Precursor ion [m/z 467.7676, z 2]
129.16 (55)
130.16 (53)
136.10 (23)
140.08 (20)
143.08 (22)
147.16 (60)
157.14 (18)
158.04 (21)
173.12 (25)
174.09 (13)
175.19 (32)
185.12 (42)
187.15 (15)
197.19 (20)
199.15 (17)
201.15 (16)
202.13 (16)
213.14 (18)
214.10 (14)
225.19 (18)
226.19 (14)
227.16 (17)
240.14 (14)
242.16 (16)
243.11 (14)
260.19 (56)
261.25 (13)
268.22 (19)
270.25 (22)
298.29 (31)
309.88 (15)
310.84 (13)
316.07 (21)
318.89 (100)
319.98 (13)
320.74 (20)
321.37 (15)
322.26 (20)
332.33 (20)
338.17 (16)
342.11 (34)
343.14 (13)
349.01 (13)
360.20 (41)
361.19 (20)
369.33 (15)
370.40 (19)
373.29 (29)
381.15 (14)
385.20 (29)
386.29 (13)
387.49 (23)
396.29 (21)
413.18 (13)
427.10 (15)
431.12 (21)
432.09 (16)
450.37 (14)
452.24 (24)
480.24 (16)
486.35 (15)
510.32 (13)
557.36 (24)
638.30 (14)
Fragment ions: y1 +K (147.16); y2 +L (260.19); y3 +I (373.29); y4 +L (486.35); y5 +A (557.36); y1-18 (129.16); y2-18 (242.16); b2-18 (213.14); b3-18 (360.20); b4-18 (431.12)
Possible sequences:
1. ETM(+15.99)ALILK - 99%
Modified residues: oxidation on M3; Calculated monoisotopic mass: 933.5205 Da; Error: +0.2 ppm; Matched intensity: 23%; Backbone bonds with an ion: 5 of 7; Taxon: Mus musculus; Measured neutral mass: 933.521 Da; Residues whose order the peaks leave open: E1-M3

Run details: The sample under study is from Mus musculus. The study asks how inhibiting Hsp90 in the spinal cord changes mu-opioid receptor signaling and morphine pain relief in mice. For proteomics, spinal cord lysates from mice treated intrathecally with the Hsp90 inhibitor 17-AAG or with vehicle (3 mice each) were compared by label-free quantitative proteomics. Acquisition instrument: Orbitrap Fusion Lumos. Fragment tolerance: 0.5 m/z.